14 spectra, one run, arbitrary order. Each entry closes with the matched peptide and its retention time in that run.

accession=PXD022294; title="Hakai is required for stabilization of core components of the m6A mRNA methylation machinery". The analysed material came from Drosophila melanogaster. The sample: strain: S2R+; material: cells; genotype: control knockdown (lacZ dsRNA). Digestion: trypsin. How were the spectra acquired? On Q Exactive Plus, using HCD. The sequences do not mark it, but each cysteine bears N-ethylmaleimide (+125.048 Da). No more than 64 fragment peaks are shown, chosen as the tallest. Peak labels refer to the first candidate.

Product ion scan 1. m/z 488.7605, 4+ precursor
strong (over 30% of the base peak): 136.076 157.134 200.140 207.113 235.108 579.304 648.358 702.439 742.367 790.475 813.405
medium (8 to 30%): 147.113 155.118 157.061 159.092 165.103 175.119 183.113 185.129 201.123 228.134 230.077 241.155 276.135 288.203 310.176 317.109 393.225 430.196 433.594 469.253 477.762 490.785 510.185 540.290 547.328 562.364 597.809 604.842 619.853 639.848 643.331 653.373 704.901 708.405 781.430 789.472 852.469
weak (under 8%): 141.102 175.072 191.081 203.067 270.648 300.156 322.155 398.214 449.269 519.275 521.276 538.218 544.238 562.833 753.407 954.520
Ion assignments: 147.113 (y1), 398.214 (y3), 469.253 (y4), 540.290 (y5), 270.648 (y5++), 653.373 (y6), 781.430 (y7), 852.469 (y8), 490.785 (y9++), 547.328 (y10++), 604.842 (y11++), 648.358 (y12++), 704.901 (y13++), 228.134 (b2), 430.196 (b4), 544.238 (b5), 639.848 (y12-NH3++), 753.407 (y14-NH3++), 200.140 (a2), 317.109 (int(SDN))
Leading candidate: NLSDNLSDLKAQIAANHK
Reliability: 0.99
Next best: none found
tR = 133.2 min

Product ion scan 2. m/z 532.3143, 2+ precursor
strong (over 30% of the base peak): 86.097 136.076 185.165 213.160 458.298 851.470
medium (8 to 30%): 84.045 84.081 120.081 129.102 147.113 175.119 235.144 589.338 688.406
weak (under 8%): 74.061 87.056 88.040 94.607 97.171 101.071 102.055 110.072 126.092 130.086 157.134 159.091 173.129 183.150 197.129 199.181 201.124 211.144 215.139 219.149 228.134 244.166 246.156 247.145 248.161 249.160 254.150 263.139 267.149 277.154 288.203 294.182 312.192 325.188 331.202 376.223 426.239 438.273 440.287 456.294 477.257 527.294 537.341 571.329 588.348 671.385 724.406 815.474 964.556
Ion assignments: 147.113 (y1), 248.161 (y2), 458.298 (y4), 589.338 (y5), 688.406 (y6), 851.470 (y7), 426.239 (y7++), 964.556 (y8), 213.160 (b2), 376.223 (b3), 129.102 (y1-H2O), 130.086 (y1-NH3), 440.287 (y4-H2O), 571.329 (y5-H2O), 671.385 (y6-NH3), 185.165 (a2), 183.150 (int(PL-CO)), 197.129 (int(LT-H2O)), 211.144 (int(PL)), 215.139 (int(LT)), 235.144 (int(YV-CO)), 249.160 (int(LY-CO)), 263.139 (int(YV)), 277.154 (int(LY)), 294.182 (int(PLT-H2O)), 312.192 (int(PLT)), 74.061 (immonium T), 84.081 (immonium K-NH3), 86.097 (immonium L/I), 136.076 (immonium Y)
Leading candidate: VLYVMPLTK
Reliability: 0.99
Next best: none found
tR = 137.2 min

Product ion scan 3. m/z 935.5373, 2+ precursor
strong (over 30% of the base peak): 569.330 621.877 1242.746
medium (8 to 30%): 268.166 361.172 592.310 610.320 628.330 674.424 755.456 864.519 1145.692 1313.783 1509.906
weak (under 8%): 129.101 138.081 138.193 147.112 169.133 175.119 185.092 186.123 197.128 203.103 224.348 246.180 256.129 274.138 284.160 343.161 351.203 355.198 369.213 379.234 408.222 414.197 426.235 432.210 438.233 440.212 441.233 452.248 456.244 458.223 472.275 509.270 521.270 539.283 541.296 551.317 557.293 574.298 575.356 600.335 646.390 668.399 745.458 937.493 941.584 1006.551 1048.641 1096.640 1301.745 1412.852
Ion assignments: 147.112 (y1), 246.180 (y2), 472.275 (y4), 569.330 (y5), 668.399 (y6), 864.519 (y8), 1048.641 (y10), 1145.692 (y11), 1242.746 (y12), 621.877 (y12++), 1313.783 (y13), 1412.852 (y14), 1509.906 (y15), 755.456 (y15++), 203.103 (b2), 274.138 (b3), 361.172 (b4), 458.223 (b5), 557.293 (b6), 628.330 (b7), 1006.551 (b11), 1301.745 (b14), 129.101 (y1-H2O), 551.317 (y5-H2O), 185.092 (b2-H2O), 256.129 (b3-H2O), 343.161 (b4-H2O), 440.212 (b5-H2O), 539.283 (b6-H2O), 610.320 (b7-H2O), 600.335 (a7), 169.133 (int(PV-CO)), 197.128 (int(PV)), 268.166 (int(PVA)), 284.160 (int(SPV)), 355.198 (int(ASPV)), 379.234 (int(APPI)), 575.356 (int(PVAPPI))
Leading candidate: TTASPVAPPIAPVVPPEVK
Reliability: 0.99
Next best: none found
tR = 159.5 min

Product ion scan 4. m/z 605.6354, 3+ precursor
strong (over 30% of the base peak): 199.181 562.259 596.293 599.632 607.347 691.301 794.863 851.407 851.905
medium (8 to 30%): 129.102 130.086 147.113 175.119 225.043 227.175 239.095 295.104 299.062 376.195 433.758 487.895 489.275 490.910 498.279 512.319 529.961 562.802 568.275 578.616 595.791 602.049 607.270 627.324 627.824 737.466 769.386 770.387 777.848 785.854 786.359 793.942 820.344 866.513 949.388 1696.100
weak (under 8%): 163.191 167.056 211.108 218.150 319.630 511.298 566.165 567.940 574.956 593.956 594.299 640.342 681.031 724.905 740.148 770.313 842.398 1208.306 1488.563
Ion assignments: 175.119 (y1), 376.195 (y3), 562.259 (y5), 691.301 (y6), 820.344 (y7), 949.388 (y8), 794.863 (y13++), 851.407 (y14++), 567.940 (y14+++), 227.175 (b2), 512.319 (b4), 737.466 (b6), 866.513 (b7), 433.758 (b7++), 498.279 (b8++), 562.802 (b9++), 627.324 (b10++), 785.854 (y13-H2O++), 842.398 (y14-H2O++), 489.275 (b8-H2O++), 199.181 (a2), 599.632 (p-H2O+++), 511.298 (int(ERPK)), 568.275 (y14+++ M+1), 627.824 (b10++ M+1), 851.905 (y14++ M+1)
Leading candidate: LLERPKEEEEGENSR
Reliability: 0.99
Next best: none found
tR = 41.6 min

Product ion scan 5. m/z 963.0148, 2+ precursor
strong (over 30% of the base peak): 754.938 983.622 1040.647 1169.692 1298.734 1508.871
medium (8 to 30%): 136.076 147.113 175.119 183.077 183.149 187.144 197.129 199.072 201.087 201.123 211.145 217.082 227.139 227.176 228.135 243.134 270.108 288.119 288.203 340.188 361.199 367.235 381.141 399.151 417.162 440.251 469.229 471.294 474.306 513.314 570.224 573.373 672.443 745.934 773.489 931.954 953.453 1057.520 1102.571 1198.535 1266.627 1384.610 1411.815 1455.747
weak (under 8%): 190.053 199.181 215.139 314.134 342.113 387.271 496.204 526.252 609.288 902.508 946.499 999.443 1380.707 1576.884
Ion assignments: 175.119 (y1), 288.203 (y2), 387.271 (y3), 474.306 (y4), 573.373 (y5), 672.443 (y6), 773.489 (y7), 983.622 (y9), 1040.647 (y10), 1169.692 (y11), 1298.734 (y12), 1411.815 (y13), 1508.871 (y14), 754.938 (y14++), 201.087 (b2), 288.119 (b3), 417.162 (b4), 745.934 (y14-H2O++), 183.077 (b2-H2O), 270.108 (b3-H2O), 399.151 (b4-H2O), 496.204 (b5-H2O), 609.288 (b6-H2O), 183.149 (int(PI-CO)), 187.144 (int(LT-CO)), 197.129 (int(LT-H2O)), 199.072 (int(SE-H2O)), 201.123 (int(TV)), 211.145 (int(PI)), 215.139 (int(LT)), 217.082 (int(SE)), 243.134 (int(IE)), 314.134 (int(SEP)), 340.188 (int(EPI)), 469.229 (int(EPIE)), 526.252 (int(PIEEG))
Leading candidate: EASEPIEEGPLTVVSVLR
Reliability: 0.99
Next best: none found
tR = 206.4 min

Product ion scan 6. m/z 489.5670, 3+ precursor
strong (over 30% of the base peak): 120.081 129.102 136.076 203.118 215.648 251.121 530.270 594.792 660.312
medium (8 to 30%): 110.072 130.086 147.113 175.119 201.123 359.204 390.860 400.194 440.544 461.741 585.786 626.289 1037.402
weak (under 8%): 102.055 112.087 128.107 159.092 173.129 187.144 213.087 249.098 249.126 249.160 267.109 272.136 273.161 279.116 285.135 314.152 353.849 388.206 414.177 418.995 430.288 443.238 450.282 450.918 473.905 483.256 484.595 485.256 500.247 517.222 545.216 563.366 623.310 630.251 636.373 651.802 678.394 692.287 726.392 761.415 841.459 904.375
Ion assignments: 175.119 (y1), 430.288 (y3), 215.648 (y3++), 273.161 (y4++), 388.206 (y6++), 461.741 (y7++), 530.270 (y8++), 353.849 (y8+++), 594.792 (y9++), 660.312 (y10++), 440.544 (y10+++), 279.116 (b2), 545.216 (b4), 692.287 (b5), 1037.402 (b8), 585.786 (y9-H2O++), 651.802 (y10-NH3++), 251.121 (a2), 517.222 (a4), 249.098 (int(EH-H2O)), 267.109 (int(EH)), 285.135 (int(HF)), 414.177 (int(EHF)), 500.247 (int(EDVR)), 102.055 (immonium E), 110.072 (immonium H), 112.087 (immonium R-NH3), 120.081 (immonium F)
Leading candidate: FMEHFTEDVRR
Reliability: 0.99
Next best: none found
tR = 88.3 min

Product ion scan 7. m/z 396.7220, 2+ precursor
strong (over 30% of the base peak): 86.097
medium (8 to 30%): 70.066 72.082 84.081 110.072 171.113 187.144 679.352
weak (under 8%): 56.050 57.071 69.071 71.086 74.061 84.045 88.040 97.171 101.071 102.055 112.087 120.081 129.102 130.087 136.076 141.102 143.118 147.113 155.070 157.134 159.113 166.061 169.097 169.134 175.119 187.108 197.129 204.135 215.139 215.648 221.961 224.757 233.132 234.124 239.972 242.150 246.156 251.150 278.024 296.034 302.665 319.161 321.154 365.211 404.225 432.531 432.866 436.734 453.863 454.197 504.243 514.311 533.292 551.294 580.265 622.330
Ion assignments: 175.119 (y1), 404.225 (y3), 551.294 (y4), 622.330 (y5), 679.352 (y6), 171.113 (b2), 242.150 (b3), 302.665 (y5-H2O++), 143.118 (a2), 74.061 (immonium T), 84.045 (immonium Q-NH3), 86.097 (immonium L/I), 101.071 (immonium Q), 112.087 (immonium R-NH3), 120.081 (immonium F)
Leading candidate: IGAFTQR
Reliability: 0.98
Next best: none found
tR = 53.5 min

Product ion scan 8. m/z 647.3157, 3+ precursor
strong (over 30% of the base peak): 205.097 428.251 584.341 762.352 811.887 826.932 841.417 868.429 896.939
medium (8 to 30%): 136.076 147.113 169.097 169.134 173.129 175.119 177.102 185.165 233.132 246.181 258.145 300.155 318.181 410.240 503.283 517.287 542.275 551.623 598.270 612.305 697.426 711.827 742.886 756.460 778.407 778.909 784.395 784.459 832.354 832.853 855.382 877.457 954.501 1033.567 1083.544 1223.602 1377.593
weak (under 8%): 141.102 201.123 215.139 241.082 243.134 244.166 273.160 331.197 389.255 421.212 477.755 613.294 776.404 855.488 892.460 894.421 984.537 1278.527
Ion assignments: 147.113 (y1), 246.181 (y2), 503.283 (y4), 894.421 (y7), 711.827 (y11++), 762.352 (y12++), 811.887 (y13++), 868.429 (y14++), 896.939 (y15++), 205.097 (b2), 318.181 (b3), 177.102 (a2)
Leading candidate: FGLVTNREEFEDQEVK
Reliability: 0.99
Next best: none found
Likely also present: NVRVEGEGLEASIGVPPSK/3 at m/z 646.68, with 331.197 (y3), 428.251 (y4), 584.341 (y6), 697.426 (y7), 784.395 (b7), 784.459 (y8), 841.417 (b8), 954.501 (b9), 984.537 (y10), 1083.544 (b10)
tR = 118.2 min

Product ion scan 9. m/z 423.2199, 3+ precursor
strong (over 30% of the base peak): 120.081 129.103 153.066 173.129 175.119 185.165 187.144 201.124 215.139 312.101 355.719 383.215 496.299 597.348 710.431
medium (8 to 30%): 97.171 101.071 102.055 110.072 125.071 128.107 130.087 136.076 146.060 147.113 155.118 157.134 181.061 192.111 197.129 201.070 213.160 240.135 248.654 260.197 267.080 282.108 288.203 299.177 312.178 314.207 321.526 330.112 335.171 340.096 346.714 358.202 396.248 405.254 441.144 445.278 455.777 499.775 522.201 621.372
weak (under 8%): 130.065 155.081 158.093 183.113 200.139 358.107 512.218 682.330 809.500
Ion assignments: 175.119 (y1), 312.178 (y2), 383.215 (y3), 192.111 (y3++), 496.299 (y4), 248.654 (y4++), 597.348 (y5), 299.177 (y5++), 710.431 (y6), 355.719 (y6++), 809.500 (y7), 405.254 (y7++), 455.777 (y8++), 358.107 (b2), 158.093 (y1-NH3), 346.714 (y6-H2O++), 396.248 (y7-H2O++), 340.096 (b2-H2O), 441.144 (b3-H2O), 102.055 (a1), 330.112 (a2), 173.129 (int(TV-CO)), 183.113 (int(TV-H2O)), 185.165 (int(VL-CO)), 187.144 (int(LT-CO)), 197.129 (int(LT-H2O)), 201.124 (int(TV)), 213.160 (int(VL)), 215.139 (int(LT)), 314.207 (int(TVL)), 110.072 (immonium H)
Leading candidate: ECTVLTIAHR
Reliability: 0.99
Next best: none found
tR = 116.4 min

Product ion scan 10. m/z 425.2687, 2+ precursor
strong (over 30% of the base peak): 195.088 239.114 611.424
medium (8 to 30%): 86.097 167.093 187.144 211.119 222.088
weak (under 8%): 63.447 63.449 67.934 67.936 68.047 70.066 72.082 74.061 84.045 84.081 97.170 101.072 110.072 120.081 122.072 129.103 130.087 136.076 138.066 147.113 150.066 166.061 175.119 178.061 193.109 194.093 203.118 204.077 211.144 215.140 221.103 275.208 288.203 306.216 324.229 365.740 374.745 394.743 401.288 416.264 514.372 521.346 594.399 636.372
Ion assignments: 175.119 (y1), 288.203 (y2), 401.288 (y3), 514.372 (y4), 611.424 (y5), 306.216 (y5++), 374.745 (y6++), 239.114 (b2), 594.399 (y5-NH3), 221.103 (b2-H2O), 74.061 (a1), 211.119 (a2), 416.264 (p-H2O++), 211.144 (int(PL)), 324.229 (int(PLL)), 70.066 (immonium P), 86.097 (immonium L/I), 110.072 (immonium H)
Leading candidate: THPLLIR
Reliability: 0.99
Next best: none found
tR = 61.2 min

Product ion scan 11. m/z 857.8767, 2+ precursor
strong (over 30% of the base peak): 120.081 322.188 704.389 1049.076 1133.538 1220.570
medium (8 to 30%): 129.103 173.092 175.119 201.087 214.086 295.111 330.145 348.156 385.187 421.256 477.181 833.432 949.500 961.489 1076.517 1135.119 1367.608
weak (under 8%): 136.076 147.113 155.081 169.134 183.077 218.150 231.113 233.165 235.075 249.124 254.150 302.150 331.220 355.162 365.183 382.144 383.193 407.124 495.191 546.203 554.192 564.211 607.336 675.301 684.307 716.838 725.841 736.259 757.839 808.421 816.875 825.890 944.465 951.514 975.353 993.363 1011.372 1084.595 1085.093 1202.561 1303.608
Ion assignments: 175.119 (y1), 322.188 (y2), 421.256 (y3), 607.336 (y4), 704.389 (y5), 833.432 (y6), 961.489 (y7), 1076.517 (y8), 1133.538 (y9), 1220.570 (y10), 1367.608 (y11), 684.307 (y11++), 757.839 (y12++), 201.087 (b2), 348.156 (b3), 495.191 (b4), 1011.372 (b9), 944.465 (y7-NH3), 1202.561 (y10-H2O), 1303.608 (y11-CH4SO), 675.301 (y11-H2O++), 725.841 (y12-CH4SO++), 183.077 (b2-H2O), 330.145 (b3-H2O), 477.181 (b4-H2O), 564.211 (b5-H2O), 736.259 (b7-H2O), 993.363 (b9-H2O), 173.092 (a2), 235.075 (int(M[Oxidation]S)), 295.111 (int(FM[Oxidation])), 355.162 (int(QEP)), 382.144 (int(FM[Oxidation]S)), 407.124 (int(M[Oxidation]SGD)), 120.081 (immonium F)
Leading candidate: EAFM[Oxidation]SGDQEPWVFR
Reliability: 0.99
Next best: none found
tR = 157.9 min

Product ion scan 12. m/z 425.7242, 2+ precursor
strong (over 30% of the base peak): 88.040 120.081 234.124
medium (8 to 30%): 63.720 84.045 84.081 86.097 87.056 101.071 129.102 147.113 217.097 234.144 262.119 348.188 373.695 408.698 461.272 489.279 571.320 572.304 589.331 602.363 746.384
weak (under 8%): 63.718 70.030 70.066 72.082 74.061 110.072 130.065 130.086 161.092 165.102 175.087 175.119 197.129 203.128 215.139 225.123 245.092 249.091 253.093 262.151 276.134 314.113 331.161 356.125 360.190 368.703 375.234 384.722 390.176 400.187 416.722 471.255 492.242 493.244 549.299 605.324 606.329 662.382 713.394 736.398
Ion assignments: 147.113 (y1), 234.144 (y2), 348.188 (y3), 461.272 (y4), 589.331 (y5), 736.398 (y6), 368.703 (y6++), 262.119 (b2), 390.176 (b3), 129.102 (y1-H2O), 130.086 (y1-NH3), 331.161 (y3-NH3), 571.320 (y5-H2O), 572.304 (y5-NH3), 360.190 (y6-NH3++), 245.092 (b2-NH3), 87.056 (a1), 234.124 (a2), 416.722 (p-H2O++), 276.134 (int(FQ)), 84.045 (immonium Q-NH3), 84.081 (immonium K-NH3), 86.097 (immonium L/I), 101.071 (immonium Q), 120.081 (immonium F)
Leading candidate: NFQINSK
Reliability: 0.99
Next best: none found
tR = 50.2 min

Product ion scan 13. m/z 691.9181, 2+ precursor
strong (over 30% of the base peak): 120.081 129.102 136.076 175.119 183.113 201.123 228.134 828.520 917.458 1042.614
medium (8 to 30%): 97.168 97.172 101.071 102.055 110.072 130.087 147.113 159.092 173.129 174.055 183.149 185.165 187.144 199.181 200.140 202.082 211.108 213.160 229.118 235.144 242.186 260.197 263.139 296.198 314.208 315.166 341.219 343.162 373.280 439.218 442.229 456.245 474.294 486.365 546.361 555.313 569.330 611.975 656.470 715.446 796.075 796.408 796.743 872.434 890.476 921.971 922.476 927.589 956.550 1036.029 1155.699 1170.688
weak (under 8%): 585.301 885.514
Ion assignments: 147.113 (y1), 260.197 (y2), 373.280 (y3), 486.365 (y4), 656.470 (y6), 828.520 (y8), 927.589 (y9), 1042.614 (y10), 1155.699 (y11), 228.134 (b2), 341.219 (b3), 456.245 (b4), 555.313 (b5), 129.102 (y1-H2O), 130.087 (y1-NH3), 242.186 (y2-H2O), 211.108 (b2-NH3), 439.218 (b4-NH3), 200.140 (a2), 343.162 (int(NLD)), 442.229 (int(NLDV))
Leading candidate: LNLDVGDAVIILK
Reliability: 0.99
Next best: none found
tR = 203.5 min

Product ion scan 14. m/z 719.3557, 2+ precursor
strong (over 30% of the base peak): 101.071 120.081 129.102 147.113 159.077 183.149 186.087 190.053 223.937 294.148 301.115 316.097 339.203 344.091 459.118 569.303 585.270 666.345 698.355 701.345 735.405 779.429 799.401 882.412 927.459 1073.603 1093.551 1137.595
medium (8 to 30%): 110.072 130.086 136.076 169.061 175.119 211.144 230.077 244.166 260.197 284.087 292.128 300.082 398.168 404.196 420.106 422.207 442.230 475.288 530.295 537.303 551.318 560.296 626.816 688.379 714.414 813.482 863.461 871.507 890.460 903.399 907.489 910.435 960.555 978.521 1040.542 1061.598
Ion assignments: 147.113 (y1), 294.148 (y2), 422.207 (y3), 585.270 (y4), 698.355 (y5), 799.401 (y6), 927.459 (y7), 1040.542 (y8), 1137.595 (y9), 569.303 (y9++), 626.816 (y10++), 186.087 (b2), 301.115 (b3), 398.168 (b4), 129.102 (y1-H2O), 130.086 (y1-NH3), 404.196 (y3-H2O), 735.405 (y6-CH4SO), 863.461 (y7-CH4SO), 910.435 (y7-NH3), 1073.603 (y9-CH4SO), 537.303 (y9-CH4SO++), 560.296 (y9-H2O++), 169.061 (b2-NH3), 284.087 (b3-NH3), 339.203 (int(PLQ)), 101.071 (immonium Q), 136.076 (immonium Y)
Leading candidate: ANDPLQTLYQM[Oxidation]K
Reliability: 0.99
Next best: none found
Likely also present: FTQTFVLAAQSPK/2 at m/z 719.39, with 244.166 (y2), 530.295 (y5), 714.414 (y7), 813.482 (y8), 960.555 (y9), 1061.598 (y10)
tR = 127.1 min